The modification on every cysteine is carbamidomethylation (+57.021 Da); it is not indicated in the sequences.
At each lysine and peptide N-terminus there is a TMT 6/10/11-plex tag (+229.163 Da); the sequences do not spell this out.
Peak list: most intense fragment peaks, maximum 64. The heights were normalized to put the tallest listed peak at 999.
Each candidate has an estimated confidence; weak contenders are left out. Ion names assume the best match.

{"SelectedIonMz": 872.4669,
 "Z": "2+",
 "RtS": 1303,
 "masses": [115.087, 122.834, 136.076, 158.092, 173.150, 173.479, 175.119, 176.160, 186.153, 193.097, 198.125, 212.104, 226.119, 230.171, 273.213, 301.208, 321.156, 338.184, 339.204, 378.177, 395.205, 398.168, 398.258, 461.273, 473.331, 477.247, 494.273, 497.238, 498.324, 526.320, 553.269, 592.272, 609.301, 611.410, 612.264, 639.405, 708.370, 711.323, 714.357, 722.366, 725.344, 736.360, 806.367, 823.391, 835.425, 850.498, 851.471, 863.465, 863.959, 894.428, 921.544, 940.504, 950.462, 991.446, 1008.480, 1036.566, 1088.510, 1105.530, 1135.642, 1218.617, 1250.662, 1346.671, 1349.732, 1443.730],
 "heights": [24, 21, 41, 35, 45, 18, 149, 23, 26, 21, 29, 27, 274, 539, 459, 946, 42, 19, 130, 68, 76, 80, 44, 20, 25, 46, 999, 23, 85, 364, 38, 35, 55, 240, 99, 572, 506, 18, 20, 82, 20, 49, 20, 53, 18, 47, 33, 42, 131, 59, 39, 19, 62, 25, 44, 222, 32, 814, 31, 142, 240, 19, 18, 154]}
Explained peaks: 494.273 -> y4, 301.208 -> b1, 1105.530 -> y10, 639.405 -> b4, 230.171 -> tag ion, 708.370 -> y6, 273.213 -> a1, 526.320 -> b3, 226.119 -> int(PQ), 611.410 -> a4, 1250.662 -> b10, 1036.566 -> b8, 1443.730 -> y13, 175.119 -> y1, 1218.617 -> y11, 863.959 -> precursor-NH3^2, 339.204 -> int(PQL), 612.264 -> int(PNADVD), 498.324 -> a3, 722.366 -> y13^2, 398.168 -> int(PNAD), 395.205 -> y3, 378.177 -> y3-NH3, 894.428 -> y8, 609.301 -> y5, 823.391 -> y7, 850.498 -> b6, 477.247 -> y4-NH3, 1008.480 -> y9, 398.258 -> b2, 863.465 -> precursor-H2O^2, 321.156 -> y2-NH3, 136.076 -> imm Y, 921.544 -> b7, 553.269 -> y10^2, 158.092 -> y1-NH3, 592.272 -> y5-NH3, 1088.510 -> y10-NH3, 1135.642 -> b9, 198.125 -> int(PQ-CO), 212.104 -> int(PN), 991.446 -> y9-NH3, 497.238 -> int(PNADV), 806.367 -> y7-NH3, 1346.671 -> y12, 338.184 -> y2, 1349.732 -> b11
Hits:
#1 APQLPNADVDVGYR | 0.99
Modified residues: only the fixed ones | Formula: C74[13C]4H123N20[15N]O24 | Precursor mass error: +2.2 ppm | From protein: VWFA domain-containing protein (CHLRE_08g364300v5, A0A2K3DGS4) | Location: 265-278 | Species: Chlamydomonas reinhardtii | Observed mass: 1742.919 Da

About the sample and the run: Source species: Chlamydomonas reinhardtii. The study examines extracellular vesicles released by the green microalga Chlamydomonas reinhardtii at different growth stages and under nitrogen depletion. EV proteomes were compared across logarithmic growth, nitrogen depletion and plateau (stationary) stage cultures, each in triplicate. The digesting enzyme was trypsin. Instrument and fragmentation method: Orbitrap Fusion, HCD.